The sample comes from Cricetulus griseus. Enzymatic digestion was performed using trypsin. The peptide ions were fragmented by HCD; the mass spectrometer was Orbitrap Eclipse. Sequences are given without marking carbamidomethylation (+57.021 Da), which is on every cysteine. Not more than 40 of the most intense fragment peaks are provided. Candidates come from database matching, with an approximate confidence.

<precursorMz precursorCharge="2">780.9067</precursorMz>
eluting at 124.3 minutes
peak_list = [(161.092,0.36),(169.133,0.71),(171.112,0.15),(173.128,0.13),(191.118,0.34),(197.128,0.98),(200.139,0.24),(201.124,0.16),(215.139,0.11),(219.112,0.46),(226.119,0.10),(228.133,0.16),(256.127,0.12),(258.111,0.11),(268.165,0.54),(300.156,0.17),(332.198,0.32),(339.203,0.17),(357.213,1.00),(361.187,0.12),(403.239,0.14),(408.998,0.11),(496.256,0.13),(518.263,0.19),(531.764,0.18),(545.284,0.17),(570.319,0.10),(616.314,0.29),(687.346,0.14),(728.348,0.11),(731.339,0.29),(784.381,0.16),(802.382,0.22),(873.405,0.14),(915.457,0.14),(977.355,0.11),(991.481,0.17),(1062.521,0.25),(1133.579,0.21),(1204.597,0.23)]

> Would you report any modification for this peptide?
None to report.

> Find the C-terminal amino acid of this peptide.
Alanine (A)

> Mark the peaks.
y2 at 161.092; y4 at 357.213; y7 at 570.319; b2 at 219.112; b3 at 332.198; b4 at 403.239; b5 at 518.263; b10 at 991.481; b11 at 1062.521; b12 at 1133.579; b13 at 1204.597; y4-H2O at 339.203; a2 at 191.118; PSA internal at 256.127; APV internal at 268.165; LAD internal at 300.156; AFAA internal at 361.187

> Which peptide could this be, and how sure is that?
AFLADPSAFAAAAPVAA, 0.99

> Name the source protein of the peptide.
Translational activator GCN1-like protein (H671_4g13390, A0A061I4X0), residues 102 to 118 (shared; other genes: 2).

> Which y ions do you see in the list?
y2, y4 and y7.

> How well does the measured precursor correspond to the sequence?
By calculation the m/z is 780.9065, which means an error of +0.3 ppm.